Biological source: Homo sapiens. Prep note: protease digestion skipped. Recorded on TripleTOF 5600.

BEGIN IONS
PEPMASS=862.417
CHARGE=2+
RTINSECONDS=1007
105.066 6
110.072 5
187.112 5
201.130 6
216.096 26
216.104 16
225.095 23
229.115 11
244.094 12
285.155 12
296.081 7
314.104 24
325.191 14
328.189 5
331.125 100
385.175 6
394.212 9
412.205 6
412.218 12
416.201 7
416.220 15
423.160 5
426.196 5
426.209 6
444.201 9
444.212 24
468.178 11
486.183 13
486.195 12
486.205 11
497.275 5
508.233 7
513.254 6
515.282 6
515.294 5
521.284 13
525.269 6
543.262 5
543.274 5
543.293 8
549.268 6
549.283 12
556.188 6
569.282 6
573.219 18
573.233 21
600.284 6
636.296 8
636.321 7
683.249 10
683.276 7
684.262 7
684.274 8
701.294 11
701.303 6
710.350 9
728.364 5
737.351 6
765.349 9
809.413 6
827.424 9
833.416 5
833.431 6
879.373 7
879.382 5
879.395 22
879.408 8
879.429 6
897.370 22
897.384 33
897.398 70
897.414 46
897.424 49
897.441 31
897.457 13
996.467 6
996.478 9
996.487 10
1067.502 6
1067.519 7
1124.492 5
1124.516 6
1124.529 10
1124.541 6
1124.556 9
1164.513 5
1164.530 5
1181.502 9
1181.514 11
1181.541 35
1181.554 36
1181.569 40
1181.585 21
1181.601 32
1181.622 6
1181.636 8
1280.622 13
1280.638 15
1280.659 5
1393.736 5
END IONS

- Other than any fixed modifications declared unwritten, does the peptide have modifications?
  No modifications to list.

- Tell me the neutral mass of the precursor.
  In daltons, 1722.819, from (m/z − 1.00728) × 2.

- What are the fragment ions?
  y4 at 486.195, y5 at 573.233, y6 at 701.294, y8 at 897.414, y9 at 996.478, y10 at 1067.519, y11 at 1124.529, y12 at 1181.554, y13 at 1280.622, b2 at 216.096, b3 at 331.125, b4 at 444.212, b5 at 543.274, b8 at 728.364, b9 at 827.424, y2-H2O at 244.094, y4-H2O at 468.178, y6-H2O at 683.276, y6-NH3 at 684.262, y8-H2O at 879.395, y12-NH3 at 1164.530, b3-NH3 at 314.104, b4-H2O at 426.196, b5-H2O at 525.269, b8-H2O at 710.350, b9-H2O at 809.413, a5 at 515.282, internal-VGGA at 285.155, internal-DLV at 328.189, internal-PVQS at 412.218, internal-PVQSH at 549.283, imm. H at 110.072

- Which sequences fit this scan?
  #1 SQDLVGGAVPVQSHSEN (99%)